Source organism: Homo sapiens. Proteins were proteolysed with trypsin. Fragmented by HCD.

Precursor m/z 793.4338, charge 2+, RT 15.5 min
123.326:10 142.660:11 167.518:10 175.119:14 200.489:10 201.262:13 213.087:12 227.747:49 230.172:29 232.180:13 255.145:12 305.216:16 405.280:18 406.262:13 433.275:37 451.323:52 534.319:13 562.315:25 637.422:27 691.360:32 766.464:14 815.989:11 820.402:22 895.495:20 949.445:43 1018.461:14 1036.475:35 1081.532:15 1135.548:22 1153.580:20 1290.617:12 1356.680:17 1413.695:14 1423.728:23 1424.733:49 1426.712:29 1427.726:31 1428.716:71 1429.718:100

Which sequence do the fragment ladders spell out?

The precursor at m/z 793.4338, charge 2+, has a neutral mass of 1584.853 Da.

y series, C-terminal end first, starting from the mass of water plus a proton (19.018):
y1 451.323: +432.305 = K(+304.21)
y(n) 637.422: +186.099 = a gap that could be W, or S + V
y(n) 766.464: +129.042 = E
y(n) 1153.580: +387.116 = a gap that this step does not resolve
From the end of the y ladder to the whole peptide (MH+): 432.28 = Q with the terminal +304.21

Start at 1.007 (a proton) and follow the b series from the N-terminus:
b1 433.275: +432.268 = Q with the terminal +304.21
b2 562.315: +129.040 = E
b3 691.360: +129.045 = E
b4 820.402: +129.042 = E
b5 949.445: +129.043 = E
b6 1036.475: +87.030 = S
b7 1135.548: +99.073 = V
The gap from the last b ion to the whole peptide (MH+, less water) is 432.30, which corresponds to K(+304.21)

Result: (+304.21)-QEEEESVK(+304.21), 1584.849 Da (calculated).

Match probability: 0.99
Peak labels: {"305.22": "tag ion", "405.28": "a(1)", "433.28": "b(1)", "451.32": "y(1)", "534.32": "a(2)", "562.32": "b(2)", "637.42": "y(3)", "691.36": "b(3)", "766.46": "y(4)", "820.40": "b(4)", "949.45": "b(5)", "1018.46": "b(6)-H2O", "1036.48": "b(6)", "1135.55": "b(7)", "1153.58": "y(7)"}